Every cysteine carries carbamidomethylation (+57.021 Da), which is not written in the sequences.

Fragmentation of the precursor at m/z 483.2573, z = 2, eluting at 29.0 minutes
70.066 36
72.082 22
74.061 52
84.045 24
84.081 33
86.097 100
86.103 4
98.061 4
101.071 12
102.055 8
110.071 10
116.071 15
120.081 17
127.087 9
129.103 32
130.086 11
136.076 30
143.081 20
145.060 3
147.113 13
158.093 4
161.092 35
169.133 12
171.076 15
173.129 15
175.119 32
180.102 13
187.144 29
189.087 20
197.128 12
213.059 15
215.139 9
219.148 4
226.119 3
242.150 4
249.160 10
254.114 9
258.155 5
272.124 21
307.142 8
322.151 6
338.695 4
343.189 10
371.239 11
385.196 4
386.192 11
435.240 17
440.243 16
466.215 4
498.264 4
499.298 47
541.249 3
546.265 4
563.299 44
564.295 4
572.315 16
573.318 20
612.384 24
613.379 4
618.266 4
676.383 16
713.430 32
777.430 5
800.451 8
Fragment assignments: [(175.119, "y1"), (322.151, "y2"), (435.240, "y3"), (563.299, "y4"), (676.383, "y5"), (338.695, "y5 2+"), (777.430, "y6"), (189.087, "b2"), (158.093, "y1-NH3"), (258.155, "y2-CH4SO"), (371.239, "y3-CH4SO"), (499.298, "y4-CH4SO"), (612.384, "y5-CH4SO"), (713.430, "y6-CH4SO"), (171.076, "b2-H2O"), (272.124, "b3-H2O"), (74.061, "a1"), (161.092, "a2"), (84.045, "immonium Q-NH3"), (86.097, "immonium L/I"), (101.071, "immonium Q")]
Leading candidate: TSTIQIM[Oxidation]R (confidence 99%)
Formula: C39H72N12O14S | Monoisotopic mass: 964.5012 Da | Intensity explained: 50% | Backbone bonds with an ion: 6 of 7 | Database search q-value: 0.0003 | Taxon: Dreissena polymorpha | Precursor neutral mass: 964.500 Da | Order not fixed by the main ion series: T1-S2

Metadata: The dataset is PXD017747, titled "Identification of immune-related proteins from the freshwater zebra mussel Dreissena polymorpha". Source organism: Dreissena polymorpha. Digestion was done with trypsin. Data acquired on Q Exactive HF.